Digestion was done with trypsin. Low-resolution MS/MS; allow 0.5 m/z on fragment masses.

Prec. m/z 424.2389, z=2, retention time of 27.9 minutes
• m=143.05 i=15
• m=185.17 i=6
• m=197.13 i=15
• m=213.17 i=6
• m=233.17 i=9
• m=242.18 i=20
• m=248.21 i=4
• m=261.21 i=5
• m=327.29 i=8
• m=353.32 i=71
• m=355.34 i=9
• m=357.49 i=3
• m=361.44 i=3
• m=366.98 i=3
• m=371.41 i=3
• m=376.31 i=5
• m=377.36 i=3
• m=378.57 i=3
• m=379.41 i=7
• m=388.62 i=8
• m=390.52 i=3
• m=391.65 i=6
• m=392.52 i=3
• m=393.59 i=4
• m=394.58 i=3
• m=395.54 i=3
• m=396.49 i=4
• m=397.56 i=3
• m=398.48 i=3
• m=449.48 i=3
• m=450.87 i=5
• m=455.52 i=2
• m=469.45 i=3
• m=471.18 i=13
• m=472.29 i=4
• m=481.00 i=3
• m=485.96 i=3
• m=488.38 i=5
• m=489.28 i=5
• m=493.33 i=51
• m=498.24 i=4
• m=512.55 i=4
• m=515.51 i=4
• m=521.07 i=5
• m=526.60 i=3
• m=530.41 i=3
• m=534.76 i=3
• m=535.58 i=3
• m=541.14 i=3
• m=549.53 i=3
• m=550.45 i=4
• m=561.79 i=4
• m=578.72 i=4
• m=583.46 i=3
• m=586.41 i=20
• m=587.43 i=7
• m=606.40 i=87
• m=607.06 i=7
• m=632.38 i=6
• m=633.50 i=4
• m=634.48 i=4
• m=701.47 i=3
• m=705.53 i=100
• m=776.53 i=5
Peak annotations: 248.21: y2, 379.41: y3, 493.33: y4, 606.40: y5, 705.53: y6, 353.32: y6 2+, 776.53: y7, 388.62: y7 2+, 143.05: b2, 242.18: b3, 355.34: b4, 469.45: b5, 701.47: b7, 583.46: b6-NH3
Shortlist:
#1 AAVINMTK [0.99]
PTMs: none; Calculated mass: 846.4633 Da; Matched intensity: 62%; Residues whose order the peaks leave open: none